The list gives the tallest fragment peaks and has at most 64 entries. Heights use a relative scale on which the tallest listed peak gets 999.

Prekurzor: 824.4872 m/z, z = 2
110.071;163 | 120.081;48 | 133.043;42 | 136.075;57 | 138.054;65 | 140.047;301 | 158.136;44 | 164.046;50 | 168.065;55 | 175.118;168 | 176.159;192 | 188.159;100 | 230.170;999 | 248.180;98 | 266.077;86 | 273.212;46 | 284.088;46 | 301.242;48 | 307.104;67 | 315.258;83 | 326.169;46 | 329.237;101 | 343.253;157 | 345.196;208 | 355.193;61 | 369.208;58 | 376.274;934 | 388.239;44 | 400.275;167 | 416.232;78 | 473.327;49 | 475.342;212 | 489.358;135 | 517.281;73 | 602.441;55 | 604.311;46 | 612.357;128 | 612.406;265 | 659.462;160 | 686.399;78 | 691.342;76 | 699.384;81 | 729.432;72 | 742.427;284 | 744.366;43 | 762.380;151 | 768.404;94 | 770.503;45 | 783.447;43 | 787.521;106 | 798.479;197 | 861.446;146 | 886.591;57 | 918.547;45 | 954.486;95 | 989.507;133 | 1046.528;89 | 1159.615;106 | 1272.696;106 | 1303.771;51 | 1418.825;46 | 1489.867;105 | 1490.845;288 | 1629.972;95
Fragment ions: y1 +K[+229.1629] 376.27, y2 +I 489.36, y3 +L 602.44, y4 +G 659.46, y5 +Q 787.52, y6 +V 886.59, y11 1303.77, b1 +[+229.1629]-D 345.20, b2 +A 416.23, b3 +T 517.28, b4 +S 604.31, b5 +S 691.34, b6 +A 762.38, b7 +V 861.45, b8 +Q 989.51, b9 +G 1046.53, b10 +L 1159.62, b11 +I 1272.70, b6-H2O 744.37, a2 388.24, intact tag 230.17
Best hit: [+229.1629]-DATSSAVQGLIK[+229.1629] (firm)
PTMs: a TMT 6/10/11-plex tag on the N-terminus and a TMT 6/10/11-plex tag on K12
Molecular formula: C66[13C]8H128N16[15N]2O23
Calculated monoisotopic mass: 1646.9609 Da
Precursor mass error: -0.6 ppm
Matched intensity: 45%
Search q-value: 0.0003
Protein: TIR domain-containing protein (NEMVEDRAFT_v1g243041, A7S5P1)
Position in protein: 665-676
Species: Nematostella vectensis
Order not fixed by the main ion series: none

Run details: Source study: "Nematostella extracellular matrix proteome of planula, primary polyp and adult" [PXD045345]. The analysed material came from Nematostella vectensis. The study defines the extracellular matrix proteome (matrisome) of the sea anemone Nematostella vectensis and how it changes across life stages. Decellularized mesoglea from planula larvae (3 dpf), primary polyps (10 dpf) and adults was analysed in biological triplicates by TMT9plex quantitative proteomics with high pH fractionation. Protein cleavage by trypsin. Measured on Q Exactive.